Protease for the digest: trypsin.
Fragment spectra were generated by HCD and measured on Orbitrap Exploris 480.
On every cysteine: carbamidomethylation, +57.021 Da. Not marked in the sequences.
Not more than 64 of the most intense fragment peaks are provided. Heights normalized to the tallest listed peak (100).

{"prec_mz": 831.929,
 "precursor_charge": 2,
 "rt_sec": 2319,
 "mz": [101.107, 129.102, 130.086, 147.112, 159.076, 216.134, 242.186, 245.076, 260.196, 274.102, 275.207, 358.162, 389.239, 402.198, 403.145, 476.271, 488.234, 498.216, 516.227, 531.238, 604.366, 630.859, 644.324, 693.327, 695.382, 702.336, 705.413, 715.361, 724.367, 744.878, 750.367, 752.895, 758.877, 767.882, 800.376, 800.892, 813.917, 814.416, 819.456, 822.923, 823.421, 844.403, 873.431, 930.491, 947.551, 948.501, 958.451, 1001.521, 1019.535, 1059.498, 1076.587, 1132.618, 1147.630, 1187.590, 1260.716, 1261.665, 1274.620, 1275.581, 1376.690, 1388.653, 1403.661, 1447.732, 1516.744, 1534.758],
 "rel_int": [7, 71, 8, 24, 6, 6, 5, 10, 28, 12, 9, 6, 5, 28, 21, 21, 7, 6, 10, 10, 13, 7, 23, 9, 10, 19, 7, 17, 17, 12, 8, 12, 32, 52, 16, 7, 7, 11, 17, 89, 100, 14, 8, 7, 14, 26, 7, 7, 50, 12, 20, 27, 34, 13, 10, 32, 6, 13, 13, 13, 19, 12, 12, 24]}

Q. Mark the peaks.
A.
m/z 147.112: y1
m/z 260.196: y2
m/z 389.239: y3
m/z 476.271: y4
m/z 604.366: y5
m/z 705.413: y6
m/z 819.456: y7
m/z 948.501: y8
m/z 1019.535: y9
m/z 1132.618: y10
m/z 1261.665: y11
m/z 1376.690: y12
m/z 1447.732: y13
m/z 724.367: y13^2+
m/z 1534.758: y14
m/z 767.882: y14^2+
m/z 216.134: b2
m/z 402.198: b4
m/z 531.238: b5
m/z 644.324: b6
m/z 715.361: b7
m/z 844.403: b8
m/z 958.451: b9
m/z 1059.498: b10
m/z 1187.590: b11
m/z 1274.620: b12
m/z 1403.661: b13
m/z 702.336: b13^2+
m/z 1516.744: b14
m/z 758.877: b14^2+
m/z 129.102: y1-18
m/z 130.086: y1-17
m/z 242.186: y2-18
m/z 930.491: y8-18
m/z 1001.521: y9-18
m/z 693.327: b13-18^2+
m/z 750.367: b14-17^2+
m/z 101.107: a1
m/z 822.923: p-18^2+
m/z 823.421: p-17^2+
m/z 159.076: int SA
m/z 245.076: int DE
m/z 274.102: int SAD
m/z 358.162: int DEL
m/z 403.145: int SADE

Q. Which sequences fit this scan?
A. KSADELAENTKSELK [0.99]

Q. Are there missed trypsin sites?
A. 2: after K1 and K11.